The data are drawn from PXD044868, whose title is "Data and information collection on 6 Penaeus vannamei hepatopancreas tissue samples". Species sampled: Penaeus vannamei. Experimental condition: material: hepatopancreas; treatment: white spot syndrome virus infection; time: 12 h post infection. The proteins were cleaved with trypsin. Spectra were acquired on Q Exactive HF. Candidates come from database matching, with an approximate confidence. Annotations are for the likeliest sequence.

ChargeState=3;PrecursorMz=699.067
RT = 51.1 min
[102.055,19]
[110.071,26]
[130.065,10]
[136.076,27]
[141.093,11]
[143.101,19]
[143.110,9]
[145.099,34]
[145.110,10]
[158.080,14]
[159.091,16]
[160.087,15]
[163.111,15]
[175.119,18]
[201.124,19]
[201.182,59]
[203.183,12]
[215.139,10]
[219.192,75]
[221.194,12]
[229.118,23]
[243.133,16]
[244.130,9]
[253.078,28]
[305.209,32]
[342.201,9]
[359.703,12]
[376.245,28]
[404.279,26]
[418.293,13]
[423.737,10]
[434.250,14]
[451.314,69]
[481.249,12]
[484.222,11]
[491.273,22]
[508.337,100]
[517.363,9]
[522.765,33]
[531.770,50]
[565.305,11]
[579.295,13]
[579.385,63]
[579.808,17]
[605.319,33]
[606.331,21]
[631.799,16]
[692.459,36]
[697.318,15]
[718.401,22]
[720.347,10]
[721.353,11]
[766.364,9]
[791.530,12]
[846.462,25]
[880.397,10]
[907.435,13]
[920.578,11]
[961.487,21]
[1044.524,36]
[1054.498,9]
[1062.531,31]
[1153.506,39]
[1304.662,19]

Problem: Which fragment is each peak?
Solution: {"y1": 451.314, "y2": 508.337, "y3": 579.385, "y4": 692.459, "y5": 791.530, "y6": 920.578, "b1": 376.245, "b2": 491.273, "b3": 605.319, "b4": 718.401, "b5": 846.462, "b6": 961.487, "b7": 1062.531, "b9": 1304.662, "b7-H2O": 1044.524, "int. IEV": 342.201, "imm E": 102.055}

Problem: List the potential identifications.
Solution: (itraq8)-AN(deam)NLQDTIEVIAGK(itraq8)
Probability correct: 0.95

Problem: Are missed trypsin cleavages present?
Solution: Missed cleavages: none.

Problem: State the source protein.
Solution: type I protein arginine methyltransferase (C7M84_017652, A0A423SJI8), residues 101 to 114.